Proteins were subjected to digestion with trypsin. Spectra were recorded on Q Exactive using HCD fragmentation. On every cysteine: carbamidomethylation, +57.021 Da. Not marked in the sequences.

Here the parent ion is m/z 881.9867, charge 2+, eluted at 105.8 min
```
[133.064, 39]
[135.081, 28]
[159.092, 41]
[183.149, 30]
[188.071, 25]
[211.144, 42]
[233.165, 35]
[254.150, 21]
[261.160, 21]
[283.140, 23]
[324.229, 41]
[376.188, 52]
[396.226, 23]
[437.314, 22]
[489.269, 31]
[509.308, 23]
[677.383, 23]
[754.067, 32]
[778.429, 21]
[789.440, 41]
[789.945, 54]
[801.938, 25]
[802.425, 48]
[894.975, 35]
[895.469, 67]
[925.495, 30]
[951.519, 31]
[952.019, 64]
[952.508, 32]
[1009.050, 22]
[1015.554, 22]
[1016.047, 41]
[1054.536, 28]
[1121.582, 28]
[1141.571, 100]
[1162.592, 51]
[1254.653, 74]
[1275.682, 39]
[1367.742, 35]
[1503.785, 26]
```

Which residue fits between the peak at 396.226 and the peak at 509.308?
Delta = 113.082; match: leucine or isoleucine (L/I) (residue mass 113.084).

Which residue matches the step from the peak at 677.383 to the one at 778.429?
The distance between the peaks is 101.046, which fits the residue mass of threonine (T), 101.048.

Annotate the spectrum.
y7 at 677.383, y8 at 778.429, y9 at 925.495, y10 at 1054.536, y11 at 1141.571, y12 at 1254.653, y13 at 1367.742, y15^2 at 789.440, b3 at 283.140, b4 at 396.226, b5 at 509.308, b15 at 1503.785, int(PLL) at 324.229, int(PLLL) at 437.314, y15^2 isotope at 789.945

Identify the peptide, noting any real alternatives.
NAPLLLSEFTGSSSVLK
Confidence: 0.99

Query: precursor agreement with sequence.
Using the theoretical m/z of 881.9829, one obtains an error of +4.3 ppm.

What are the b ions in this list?
b3, b4, b5 and b15.